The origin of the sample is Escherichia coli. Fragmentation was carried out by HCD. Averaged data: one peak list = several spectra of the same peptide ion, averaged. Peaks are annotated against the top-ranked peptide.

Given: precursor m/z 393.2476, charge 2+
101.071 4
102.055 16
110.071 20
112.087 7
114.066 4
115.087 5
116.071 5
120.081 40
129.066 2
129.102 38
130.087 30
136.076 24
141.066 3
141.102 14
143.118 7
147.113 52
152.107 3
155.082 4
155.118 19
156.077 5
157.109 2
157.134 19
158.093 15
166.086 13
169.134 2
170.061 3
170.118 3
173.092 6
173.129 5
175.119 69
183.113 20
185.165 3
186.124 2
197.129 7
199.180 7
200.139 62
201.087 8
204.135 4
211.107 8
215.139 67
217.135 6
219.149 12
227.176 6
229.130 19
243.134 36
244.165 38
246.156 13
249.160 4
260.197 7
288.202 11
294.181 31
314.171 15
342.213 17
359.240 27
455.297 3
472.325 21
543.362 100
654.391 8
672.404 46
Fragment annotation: y(1)+ +R = 175.119 | y(2)+ +A = 246.156 | y(3)+ +L = 359.240 | y(4)+ +I = 472.325 | y(5)+ +A = 543.362 | y(6)+ +E = 672.404 | b(2)+ +LE = 243.134 | b(3)+ +A = 314.171 | y(1)-H2O+ = 157.109 | y(1)-NH3+ = 158.093 | y(2)-NH3+ = 229.130 | y(3)-NH3+ = 342.213 | y(4)-NH3+ = 455.297 | y(6)-H2O+ = 654.391 | a(2)+ = 215.139 | int(EA-CO) = 173.092 | int(IL-CO) = 199.180 | int(EA) = 201.087 | int(IL) = 227.176 | imm(E) = 102.055 | imm(R-NH3) = 112.087
Possible peptides:
1. LEAILAR	0.50
2. LEALLAR	0.50
I/L variants: identical fragment masses.